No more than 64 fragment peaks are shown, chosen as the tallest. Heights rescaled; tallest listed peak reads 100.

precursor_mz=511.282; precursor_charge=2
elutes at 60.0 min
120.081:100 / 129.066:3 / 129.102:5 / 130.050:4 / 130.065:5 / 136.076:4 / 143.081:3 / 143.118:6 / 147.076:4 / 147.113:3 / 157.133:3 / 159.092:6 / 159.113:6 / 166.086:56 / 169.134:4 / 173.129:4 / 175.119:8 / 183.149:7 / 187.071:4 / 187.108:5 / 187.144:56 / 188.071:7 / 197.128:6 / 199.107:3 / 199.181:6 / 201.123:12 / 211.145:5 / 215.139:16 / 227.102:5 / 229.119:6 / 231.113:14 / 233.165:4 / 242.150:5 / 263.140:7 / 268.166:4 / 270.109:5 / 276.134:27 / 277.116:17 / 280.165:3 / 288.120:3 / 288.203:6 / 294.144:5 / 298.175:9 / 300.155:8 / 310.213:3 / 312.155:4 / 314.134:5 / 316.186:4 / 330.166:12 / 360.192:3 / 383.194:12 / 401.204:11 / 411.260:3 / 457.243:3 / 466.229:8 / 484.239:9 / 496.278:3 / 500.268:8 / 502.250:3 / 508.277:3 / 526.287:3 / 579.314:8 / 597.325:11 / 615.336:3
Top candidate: TLTIDAIQF (high)
Explained intensity: 63%; Backbone bonds with an ion: 5 of 8; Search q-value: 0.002; Source protein: Carnitine O-palmitoyltransferase 2, mitochondrial (Cpt2, P52825); Species: Mus musculus; Precursor neutral mass: 1020.549 Da; Termini: one end was not made by the enzyme; Residues the ladder does not order: T1-L2, I4-A6
Fragment ions: 120.081 is immonium F, 187.144 is a2, 166.086 is y1, 276.134 is y2-H2O, 277.116 is y2-NH3, 215.139 is b2, 330.166 is TID internal, 201.123 is ID-CO internal, 401.204 is TIDA internal, 597.325 is b6-H2O, 298.175 is b3-H2O, 300.155 is IDA internal, 229.119 is ID internal, 197.128 is b2-H2O, 294.144 is y2, 242.150 is IQ internal, 316.186 is b3, 312.155 is TID-H2O internal, 187.071 is DA internal, 615.336 is b6, 526.287 is b5-H2O, 411.260 is b4-H2O

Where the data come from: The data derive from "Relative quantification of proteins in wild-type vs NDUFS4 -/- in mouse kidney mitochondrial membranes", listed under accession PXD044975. Species: Mus musculus. Recorded for this sample: material: kidney mitochondrial membranes; genotype: Ndufs4 knockout (-/-); health: Leigh syndrome model; time: age 4-5 weeks. Enzyme used for proteolysis: trypsin. Recorded with HCD fragmentation (instrument: Q Exactive HF).